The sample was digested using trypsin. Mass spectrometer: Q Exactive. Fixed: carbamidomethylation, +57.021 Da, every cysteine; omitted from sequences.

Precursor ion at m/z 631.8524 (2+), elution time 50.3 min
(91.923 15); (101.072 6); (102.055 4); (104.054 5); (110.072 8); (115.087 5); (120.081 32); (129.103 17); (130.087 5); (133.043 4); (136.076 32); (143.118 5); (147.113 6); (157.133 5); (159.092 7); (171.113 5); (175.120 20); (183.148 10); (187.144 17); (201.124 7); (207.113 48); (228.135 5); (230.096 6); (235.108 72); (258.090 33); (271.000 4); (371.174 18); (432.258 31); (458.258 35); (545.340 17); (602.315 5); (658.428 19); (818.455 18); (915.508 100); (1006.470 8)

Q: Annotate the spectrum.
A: 915.508 is y8, 235.108 is b2, 207.113 is a2, 458.258 is y8 2+, 258.090 is internal-PC, 136.076 is imm. Y, 432.258 is y4, 175.120 is y1, 658.428 is y6, 371.174 is internal-IPC, 818.455 is y7, 545.340 is y5, 201.124 is internal-IS, 230.096 is internal-PC-CO, 171.113 is internal-IG, 143.118 is internal-IG-CO, 133.043 is imm. C(cam)

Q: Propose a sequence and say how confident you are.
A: YAIPCLIGISR
Confidence: high

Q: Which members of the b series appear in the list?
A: b2.

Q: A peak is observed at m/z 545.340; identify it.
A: m/z: 545.340 | Ion: y5 | Description: the last 5 residues (IGISR), charge 1+

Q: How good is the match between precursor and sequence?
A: Theoretical m/z = 631.8499, thus error = +3.9 ppm.

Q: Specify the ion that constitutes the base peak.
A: The m/z 915.508 peak is y8, meaning the last 8 residues (PCLIGISR), charge 1+.